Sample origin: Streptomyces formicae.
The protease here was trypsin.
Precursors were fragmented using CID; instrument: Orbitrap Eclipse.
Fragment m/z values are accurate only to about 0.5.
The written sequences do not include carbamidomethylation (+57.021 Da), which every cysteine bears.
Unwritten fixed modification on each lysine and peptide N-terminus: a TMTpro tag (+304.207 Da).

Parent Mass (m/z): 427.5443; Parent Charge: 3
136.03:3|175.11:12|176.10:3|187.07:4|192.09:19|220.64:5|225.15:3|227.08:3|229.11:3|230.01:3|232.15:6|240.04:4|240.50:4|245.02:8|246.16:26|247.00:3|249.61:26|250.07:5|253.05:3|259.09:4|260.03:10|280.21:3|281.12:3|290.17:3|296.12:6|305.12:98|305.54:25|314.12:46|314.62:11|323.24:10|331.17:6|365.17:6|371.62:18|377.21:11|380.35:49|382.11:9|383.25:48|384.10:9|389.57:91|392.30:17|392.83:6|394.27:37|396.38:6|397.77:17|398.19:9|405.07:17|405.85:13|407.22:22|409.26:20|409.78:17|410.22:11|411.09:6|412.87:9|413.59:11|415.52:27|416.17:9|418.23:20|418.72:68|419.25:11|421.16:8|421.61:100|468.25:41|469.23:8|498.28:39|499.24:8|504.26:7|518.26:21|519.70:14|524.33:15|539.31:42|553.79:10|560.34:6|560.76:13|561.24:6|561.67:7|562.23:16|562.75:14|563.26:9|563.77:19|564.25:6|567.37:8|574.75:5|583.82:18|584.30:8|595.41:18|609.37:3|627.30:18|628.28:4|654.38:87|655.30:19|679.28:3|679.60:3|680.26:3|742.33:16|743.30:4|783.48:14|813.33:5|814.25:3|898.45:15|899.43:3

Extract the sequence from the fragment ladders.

The uncharged mass of the precursor at m/z 427.5443 (3+) is 1279.611 Da.

For the y series, read from the C-terminus and start from water plus a proton (19.018):
y1 175.11: +156.09 = R
y2 246.16: +71.05 = A
y3 383.25: +137.09 = H
y4 498.28: +115.03 = D
y5 627.30: +129.02 = E
y6 742.33: +115.03 = D
y7 813.33: +71.00 = A
Remaining mass between the last y ion and MH+: 467.29 = Y with the terminal +304.21

b series, N-terminal end first, starting from the mass of a proton (1.007):
b1 468.25: +467.24 = Y with the terminal +304.21
b2 539.31: +71.06 = A
b3 654.38: +115.07 = D
b4 783.48: +129.10 = E
b5 898.45: +114.97 = D
Interval from the last b ion to the full peptide (MH+ less H2O): 364.16 = an unassigned stretch

The matching peptide is YADEDHAR; 1279.612 Da is its calculated mass.

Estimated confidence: 99%
Annotated peaks:
136.03 Imm-Y
175.11 y1
192.09 y3++
229.11 y2-NH3
246.16 y2
249.61 y4++
314.12 y5++
371.62 y6++
383.25 y3
384.10 y3 isotope
392.30 b4++
407.22 y7++
421.61 precursor-H2O+++
468.25 b1
469.23 b1 isotope
498.28 y4
499.24 y4 isotope
518.26 b6++
539.31 b2
553.79 b7++
627.30 y5
628.28 y5 isotope
654.38 b3
655.30 b3 isotope
742.33 y6
743.30 y6 isotope
783.48 b4
813.33 y7
814.25 y7 isotope
898.45 b5
899.43 b5 isotope